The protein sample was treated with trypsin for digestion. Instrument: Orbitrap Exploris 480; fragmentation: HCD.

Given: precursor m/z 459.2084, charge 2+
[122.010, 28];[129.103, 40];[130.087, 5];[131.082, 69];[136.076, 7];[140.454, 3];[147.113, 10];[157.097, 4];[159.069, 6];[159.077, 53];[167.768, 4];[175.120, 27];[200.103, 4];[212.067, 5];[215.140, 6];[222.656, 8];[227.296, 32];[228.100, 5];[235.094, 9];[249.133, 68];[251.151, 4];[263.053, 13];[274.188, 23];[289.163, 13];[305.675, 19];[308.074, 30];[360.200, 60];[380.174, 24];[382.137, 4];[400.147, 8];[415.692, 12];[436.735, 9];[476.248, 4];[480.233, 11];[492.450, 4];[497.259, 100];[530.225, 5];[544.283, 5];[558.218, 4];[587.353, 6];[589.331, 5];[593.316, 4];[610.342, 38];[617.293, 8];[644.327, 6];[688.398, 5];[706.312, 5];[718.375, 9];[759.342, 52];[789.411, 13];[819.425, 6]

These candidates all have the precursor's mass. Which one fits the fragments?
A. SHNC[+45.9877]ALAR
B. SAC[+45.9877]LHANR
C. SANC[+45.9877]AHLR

Selected: B, SAC[+45.9877]LHANR. Counting the matched b and y ions gives 2 for A, 13 for B and 5 for C.

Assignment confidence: almost certain, 99%
Matched peaks: 497.259 = y(4), 131.082 = a(2), 249.133 = y(4)²⁺, 360.200 = y(3), 159.077 = b(2), 759.342 = y(6), 610.342 = y(5), 308.074 = b(3), 175.120 = y(1), 380.174 = y(6)²⁺, 305.675 = y(5)²⁺, 289.163 = y(2), 415.692 = y(7)²⁺, 480.233 = y(4)-NH3, 400.147 = internal C[+45.9877]LH, 530.225 = a(5), 558.218 = b(5), 251.151 = internal LH, 593.316 = y(5)-NH3